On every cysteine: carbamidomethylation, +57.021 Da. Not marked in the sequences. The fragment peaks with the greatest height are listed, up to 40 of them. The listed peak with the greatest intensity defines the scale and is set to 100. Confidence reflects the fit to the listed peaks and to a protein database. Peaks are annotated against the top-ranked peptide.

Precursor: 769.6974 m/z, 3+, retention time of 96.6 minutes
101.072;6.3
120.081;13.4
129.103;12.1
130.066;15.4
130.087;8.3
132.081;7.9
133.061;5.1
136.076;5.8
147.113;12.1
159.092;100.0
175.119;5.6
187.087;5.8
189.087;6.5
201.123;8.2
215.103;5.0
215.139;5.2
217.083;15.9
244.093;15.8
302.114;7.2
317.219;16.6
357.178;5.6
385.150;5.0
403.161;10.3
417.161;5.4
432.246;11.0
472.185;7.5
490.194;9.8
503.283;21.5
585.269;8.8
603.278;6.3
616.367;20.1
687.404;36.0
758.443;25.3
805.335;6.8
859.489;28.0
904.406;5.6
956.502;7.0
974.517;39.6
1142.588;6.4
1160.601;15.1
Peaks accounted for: 147.11 = y1; 317.22 = y3; 432.25 = y4; 503.28 = y5; 616.37 = y6; 687.40 = y7; 758.44 = y8; 859.49 = y9; 974.52 = y10; 1160.60 = y11; 217.08 = b2; 403.16 = b3; 490.19 = b4; 603.28 = b5; 805.34 = b7; 904.41 = b8; 129.10 = y1-H2O; 130.09 = y1-NH3; 956.50 = y10-H2O; 1142.59 = y11-H2O; 385.15 = b3-H2O; 472.19 = b4-H2O; 585.27 = b5-H2O; 189.09 = a2; 201.12 = int SL; 215.10 = int DV; 244.09 = int DQ; 302.11 = int DW; 357.18 = int LADG; 417.16 = int SDVD; 101.07 = imm. Q; 159.09 = imm. W
Call: TDWSLSDVDQWDTAALADGIK, probability 99%
PTMs: none | Molecular formula: C101H151N25O37 | Precursor error: +0.0 ppm | Explained intensity: 89% | Backbone bonds with an ion: 16 of 20

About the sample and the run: Sample species: Homo sapiens. Conditions of this sample: material: kidney tissue; method: LC-MS/MS, Q Exactive HF. The protein sample was treated with trypsin for digestion. The peptide ions were fragmented by HCD.